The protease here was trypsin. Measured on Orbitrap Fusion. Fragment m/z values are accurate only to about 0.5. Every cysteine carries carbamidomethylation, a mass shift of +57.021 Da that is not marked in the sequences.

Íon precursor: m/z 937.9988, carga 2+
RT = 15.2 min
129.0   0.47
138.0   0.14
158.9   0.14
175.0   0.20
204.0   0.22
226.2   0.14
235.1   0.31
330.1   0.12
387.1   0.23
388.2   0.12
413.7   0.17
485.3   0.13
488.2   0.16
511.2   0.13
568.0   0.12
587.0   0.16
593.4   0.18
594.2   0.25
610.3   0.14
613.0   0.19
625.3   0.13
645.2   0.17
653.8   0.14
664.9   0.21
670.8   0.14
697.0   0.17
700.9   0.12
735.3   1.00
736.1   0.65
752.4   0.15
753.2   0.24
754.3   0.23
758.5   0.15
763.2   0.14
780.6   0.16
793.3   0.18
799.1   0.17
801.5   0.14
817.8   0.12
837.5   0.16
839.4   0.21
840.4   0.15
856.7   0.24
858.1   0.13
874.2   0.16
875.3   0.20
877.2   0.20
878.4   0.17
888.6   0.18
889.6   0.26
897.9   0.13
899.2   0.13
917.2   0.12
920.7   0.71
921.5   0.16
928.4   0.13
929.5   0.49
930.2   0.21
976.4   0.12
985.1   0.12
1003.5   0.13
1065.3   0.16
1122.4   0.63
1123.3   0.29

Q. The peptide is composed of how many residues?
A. Length: 16 residues.

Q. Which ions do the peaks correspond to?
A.
175.0,y1
387.1,y3
735.3,b6-H2O or y13²⁺
752.4,y6
753.2,b6
793.3,b7-NH3
839.4,y7
1065.3,y9
1122.4,y10
1123.3,y10+i

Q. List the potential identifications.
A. YNKPHIGPESHLDLVR (prob. 98%)

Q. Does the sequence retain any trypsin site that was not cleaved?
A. No site was missed.

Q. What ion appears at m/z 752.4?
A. The m/z 752.4 peak is y6, meaning the last 6 residues (HLDLVR), charge 1+.